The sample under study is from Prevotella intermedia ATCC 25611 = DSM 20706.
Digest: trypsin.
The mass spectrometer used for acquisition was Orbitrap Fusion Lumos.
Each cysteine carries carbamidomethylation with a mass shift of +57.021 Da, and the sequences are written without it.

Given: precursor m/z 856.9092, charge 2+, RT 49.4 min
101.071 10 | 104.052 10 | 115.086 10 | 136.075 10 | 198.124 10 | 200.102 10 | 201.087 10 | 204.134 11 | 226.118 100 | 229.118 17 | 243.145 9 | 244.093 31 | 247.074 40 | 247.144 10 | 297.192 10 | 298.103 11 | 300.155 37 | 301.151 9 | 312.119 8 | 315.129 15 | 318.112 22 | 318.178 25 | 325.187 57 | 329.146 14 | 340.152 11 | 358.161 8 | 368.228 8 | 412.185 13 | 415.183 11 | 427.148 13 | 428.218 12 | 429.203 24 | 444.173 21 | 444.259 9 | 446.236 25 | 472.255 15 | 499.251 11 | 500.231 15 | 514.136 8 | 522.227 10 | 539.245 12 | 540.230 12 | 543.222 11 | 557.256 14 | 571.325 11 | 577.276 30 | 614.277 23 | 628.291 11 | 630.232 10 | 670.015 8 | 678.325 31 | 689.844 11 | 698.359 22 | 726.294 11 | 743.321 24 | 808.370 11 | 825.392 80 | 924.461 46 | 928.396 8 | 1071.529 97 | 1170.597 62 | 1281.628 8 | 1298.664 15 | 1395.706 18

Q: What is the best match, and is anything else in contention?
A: MDAPQVFVFTMQNGK
Probability correct: 99%

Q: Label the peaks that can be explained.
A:
204.134	y(2)+
318.178	y(3)+
446.236	y(4)+
577.276	y(5)+
678.325	y(6)+
825.392	y(7)+
924.461	y(8)+
1071.529	y(9)+
1170.597	y(10)+
1298.664	y(11)+
1395.706	y(12)+
698.359	y(12)++
247.074	b(2)+
318.112	b(3)+
543.222	b(5)+
301.151	y(3)-NH3+
808.370	y(7)-NH3+
1281.628	y(11)-NH3+
689.844	y(12)-NH3++
198.124	internal PQ-CO
226.118	internal PQ
247.144	internal VF
325.187	internal PQV
412.185	internal DAPQ
472.255	internal PQVF
571.325	internal PQVFV
101.071	imm Q
104.052	imm M

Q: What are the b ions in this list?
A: b2, b3 and b5.

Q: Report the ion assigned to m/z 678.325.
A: The peak at m/z 678.325 belongs to y(6)+, i.e. the last 6 residues (TMQNGK), charge 1+.

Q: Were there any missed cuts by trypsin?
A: None present.

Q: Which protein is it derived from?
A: Uncharacterized protein (CTM46_02490, A0A2D3LIQ0), residues 74 to 88; number of other genes with the same peptide: 1.